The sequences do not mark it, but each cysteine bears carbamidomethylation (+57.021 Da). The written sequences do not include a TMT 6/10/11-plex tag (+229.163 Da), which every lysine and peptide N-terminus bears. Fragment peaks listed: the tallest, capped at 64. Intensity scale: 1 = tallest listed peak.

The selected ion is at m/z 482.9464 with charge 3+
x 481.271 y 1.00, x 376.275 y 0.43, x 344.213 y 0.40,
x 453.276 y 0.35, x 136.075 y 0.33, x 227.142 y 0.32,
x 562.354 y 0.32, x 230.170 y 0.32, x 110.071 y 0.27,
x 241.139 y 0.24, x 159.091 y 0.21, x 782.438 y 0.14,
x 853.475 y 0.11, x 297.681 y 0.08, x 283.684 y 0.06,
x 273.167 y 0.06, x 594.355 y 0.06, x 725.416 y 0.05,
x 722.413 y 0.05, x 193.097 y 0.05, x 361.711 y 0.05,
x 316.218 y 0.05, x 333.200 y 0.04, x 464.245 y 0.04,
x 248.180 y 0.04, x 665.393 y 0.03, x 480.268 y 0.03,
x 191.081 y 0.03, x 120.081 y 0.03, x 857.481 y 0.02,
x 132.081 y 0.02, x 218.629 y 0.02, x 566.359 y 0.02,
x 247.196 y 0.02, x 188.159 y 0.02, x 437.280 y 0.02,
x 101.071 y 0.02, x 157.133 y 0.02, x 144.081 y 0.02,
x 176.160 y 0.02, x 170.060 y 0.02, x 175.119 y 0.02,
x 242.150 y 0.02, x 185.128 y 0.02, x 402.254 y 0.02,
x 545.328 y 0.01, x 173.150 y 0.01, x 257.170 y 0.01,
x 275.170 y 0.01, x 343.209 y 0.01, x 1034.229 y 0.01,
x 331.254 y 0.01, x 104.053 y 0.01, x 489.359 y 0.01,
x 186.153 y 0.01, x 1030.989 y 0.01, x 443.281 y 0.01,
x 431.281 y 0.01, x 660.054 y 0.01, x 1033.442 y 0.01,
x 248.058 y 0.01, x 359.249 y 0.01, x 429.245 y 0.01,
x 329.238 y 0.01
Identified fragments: 376.28 = y1, 562.35 = y2, 725.42 = y3, 782.44 = y4, 853.48 = y5, 344.21 = b1, 481.27 = b2, 241.14 = b2^2, 594.36 = b3, 297.68 = b3^2, 665.39 = b4, 333.20 = b4^2, 722.41 = b5, 361.71 = b5^2, 359.25 = y1-NH3, 545.33 = y2-NH3, 273.17 = y2-NH3^2, 464.25 = b2-NH3, 316.22 = a1, 453.28 = a2, 566.36 = a3, 157.13 = int. IA-CO, 185.13 = int. IA, 242.15 = int. IAG, 110.07 = immonium H, 136.08 = immonium Y, 159.09 = immonium W, 230.17 = cleaved tag
Match: NHIAGYWK (secure)
Error: -0.8 ppm
Intensity explained: 82%
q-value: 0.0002
Source protein: Protein wntless homolog (Wls, Q6DID7)
Residues: 330-337
Precursor neutral mass: 1445.817 Da
Residues whose order the peaks leave open: none

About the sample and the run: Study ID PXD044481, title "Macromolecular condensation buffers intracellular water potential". Organism of origin: Mus musculus. Cleaved with trypsin. MS/MS on Q Exactive, fragmentation by HCD.